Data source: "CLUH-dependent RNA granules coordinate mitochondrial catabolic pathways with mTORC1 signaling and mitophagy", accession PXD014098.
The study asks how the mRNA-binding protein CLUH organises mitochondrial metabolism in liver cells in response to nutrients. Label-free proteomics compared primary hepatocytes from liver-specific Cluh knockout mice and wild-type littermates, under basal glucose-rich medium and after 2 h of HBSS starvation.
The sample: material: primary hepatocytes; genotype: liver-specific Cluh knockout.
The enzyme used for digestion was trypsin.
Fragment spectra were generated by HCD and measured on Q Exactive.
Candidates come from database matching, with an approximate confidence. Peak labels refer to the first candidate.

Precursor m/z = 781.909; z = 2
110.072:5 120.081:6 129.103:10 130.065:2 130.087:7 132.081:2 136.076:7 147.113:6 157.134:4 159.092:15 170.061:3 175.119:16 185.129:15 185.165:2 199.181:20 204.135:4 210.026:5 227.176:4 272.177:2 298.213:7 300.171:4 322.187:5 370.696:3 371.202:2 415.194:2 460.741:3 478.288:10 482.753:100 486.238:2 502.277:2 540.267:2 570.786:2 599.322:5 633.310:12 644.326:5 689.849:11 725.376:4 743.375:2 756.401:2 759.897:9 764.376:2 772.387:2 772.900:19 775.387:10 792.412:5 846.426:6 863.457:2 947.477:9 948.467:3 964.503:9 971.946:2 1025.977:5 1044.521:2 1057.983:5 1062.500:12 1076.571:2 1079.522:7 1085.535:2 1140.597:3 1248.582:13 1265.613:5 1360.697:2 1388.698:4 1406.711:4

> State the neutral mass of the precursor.
Subtract 1.00728 from the m/z and multiply the result by 2: 1561.803 Da.

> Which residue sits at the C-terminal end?
R, that is, arginine.

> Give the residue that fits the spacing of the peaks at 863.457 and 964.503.
The distance between the peaks is 101.046, which fits the residue mass of threonine (T), 101.048.

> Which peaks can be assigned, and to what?
ion	m/z
y1 +R	175.119
y2 +F	322.187
y3 +R	478.288
y6 +GQE	792.412
y7 +A	863.457
y8 +T	964.503
y8++	482.753
y9 +D	1079.522
y9++	540.267
y10 +W	1265.613
y10++	633.310
y11++ +I	689.849
y12++ +A	725.376
b2 +LA	185.129
b3 +I	298.213
b5 +WD	599.322
b10	1085.535
b12 +RF	1388.698
y6-NH3	775.387
y7-NH3	846.426
y8-NH3	947.477
y9-NH3	1062.500
y10-NH3	1248.582
y11-H2O	1360.697
a2	157.134
parent-H2O++	772.900
int. IW-CO	272.177
int. IW	300.171
int. AIWD	486.238
Imm-F	120.081
Imm-W	159.092

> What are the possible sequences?
LAIWDTAGQERFR
Posterior probability: 99%

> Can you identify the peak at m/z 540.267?
Assignment for m/z 540.267: y9++, i.e. the last 9 residues (DTAGQERFR), charge 2+.

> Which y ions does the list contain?
y1, y2, y3, y6, y7, y8, y9, y10, y11 and y12.

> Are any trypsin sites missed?
missed=1; after R11.

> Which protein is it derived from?
Ras-related protein Rab-18 (Rab18, P35293), residues 59 to 71.